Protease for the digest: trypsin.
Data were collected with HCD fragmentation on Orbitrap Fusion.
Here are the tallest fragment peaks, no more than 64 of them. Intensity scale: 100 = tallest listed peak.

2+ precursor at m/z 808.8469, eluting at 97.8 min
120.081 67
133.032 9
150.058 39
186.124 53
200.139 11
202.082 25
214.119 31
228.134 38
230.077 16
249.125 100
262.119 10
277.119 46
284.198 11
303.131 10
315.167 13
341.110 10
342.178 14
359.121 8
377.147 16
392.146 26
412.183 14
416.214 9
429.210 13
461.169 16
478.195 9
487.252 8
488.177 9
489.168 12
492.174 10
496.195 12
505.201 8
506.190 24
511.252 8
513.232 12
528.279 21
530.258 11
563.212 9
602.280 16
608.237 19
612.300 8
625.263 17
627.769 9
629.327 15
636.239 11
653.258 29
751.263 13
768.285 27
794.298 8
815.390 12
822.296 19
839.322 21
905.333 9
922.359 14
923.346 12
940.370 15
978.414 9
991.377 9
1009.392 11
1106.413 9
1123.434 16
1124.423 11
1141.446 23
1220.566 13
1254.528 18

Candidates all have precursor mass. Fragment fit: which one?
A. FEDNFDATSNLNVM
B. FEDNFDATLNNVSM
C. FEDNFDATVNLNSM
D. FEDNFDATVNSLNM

Best fit: A
Matched b and y ions: 11 for A, 8 for B, 8 for C and 8 for D.

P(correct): 0.99
Fragment assignments:
150.058	y1+
249.125	y2+
277.119	b2+
392.146	b3+
506.190	b4+
653.258	b5+
768.285	b6+
839.322	b7+
940.370	b8+
1141.446	b10+
1254.528	b11+
488.177	b4-H2O+
489.168	b4-NH3+
751.263	b6-NH3+
822.296	b7-NH3+
922.359	b8-H2O+
923.346	b8-NH3+
1009.392	b9-H2O+
1123.434	b10-H2O+
1124.423	b10-NH3+
478.195	a4+
625.263	a5+
186.124	int NV-CO
200.139	int NL-CO
202.082	int SN
214.119	int NV
228.134	int NL
230.077	int DN
262.119	int NF
303.131	int TSN
315.167	int SNL
341.110	int EDN-H2O
342.178	int NLN
359.121	int EDN
377.147	int DNF
416.214	int TSNL
429.210	int SNLN
492.174	int DNFD
120.081	imm. F